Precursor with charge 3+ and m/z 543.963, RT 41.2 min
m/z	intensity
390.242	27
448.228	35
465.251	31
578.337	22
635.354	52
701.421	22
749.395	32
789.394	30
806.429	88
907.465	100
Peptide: LYLFSVTGNGLQW[Trp->Kynurenin]K (very likely)
Theoretical neutral mass: 1628.8562 Da; Measured neutral mass: 1628.867 Da; Stretches of unproven order: L1-L3, F4-V6, Q12-K14
Fragment assignments:
y(3)	465.251
y(4)	578.337
y(5)	635.354
y(6)	749.395
y(7)	806.429
y(8)	907.465
b(3)	390.242
y(3)-NH3	448.228
y(7)-NH3	789.394

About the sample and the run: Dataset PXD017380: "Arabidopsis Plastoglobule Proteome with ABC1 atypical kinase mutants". Sample from Arabidopsis thaliana. Sample conditions: strain: Col-0; time: 2.5 weeks growth; medium: soil, 16 hour photoperiod. Cleavage enzyme: trypsin. Tandem mass spectra were obtained on Q Exactive.